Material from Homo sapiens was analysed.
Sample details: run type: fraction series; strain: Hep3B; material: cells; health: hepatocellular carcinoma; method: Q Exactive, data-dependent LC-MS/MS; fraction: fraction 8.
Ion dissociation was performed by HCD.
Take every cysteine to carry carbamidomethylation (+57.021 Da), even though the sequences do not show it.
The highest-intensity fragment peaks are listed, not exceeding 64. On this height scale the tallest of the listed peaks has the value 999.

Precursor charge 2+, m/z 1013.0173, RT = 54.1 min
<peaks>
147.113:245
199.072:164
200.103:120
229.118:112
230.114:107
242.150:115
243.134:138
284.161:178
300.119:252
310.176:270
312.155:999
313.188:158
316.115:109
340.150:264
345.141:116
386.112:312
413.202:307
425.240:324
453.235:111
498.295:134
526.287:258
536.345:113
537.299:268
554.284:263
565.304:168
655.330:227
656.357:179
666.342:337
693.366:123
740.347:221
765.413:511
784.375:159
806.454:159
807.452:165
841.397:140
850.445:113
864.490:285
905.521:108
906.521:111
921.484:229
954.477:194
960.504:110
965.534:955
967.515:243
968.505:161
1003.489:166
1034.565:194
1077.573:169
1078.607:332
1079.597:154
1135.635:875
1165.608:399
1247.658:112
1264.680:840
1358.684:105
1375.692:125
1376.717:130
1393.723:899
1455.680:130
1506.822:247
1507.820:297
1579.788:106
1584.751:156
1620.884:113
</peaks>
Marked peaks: y8 965.534, y12 1393.723, y10 1135.635, y11 1264.680, y6 765.413, y5 666.342, y9 1078.607, y13 13C 1507.820, y7 864.490, y2 310.176, y4 537.299, y13 1506.822, y1 147.113, b14-H2O 1584.751, LE internal 243.134, y12-H2O 1375.692, y11-NH3 1247.658, DL internal 229.118, EEG internal 316.115
Possible peptides:
#1 (ac)-M(ox)TDLLEEGITVVENIYK, probable
Monoisotopic mass: 2024.0024 Da | Mass error: +8.7 ppm | Matched intensity: 45% | Organism: Homo sapiens | Neutral mass: 2024.020 Da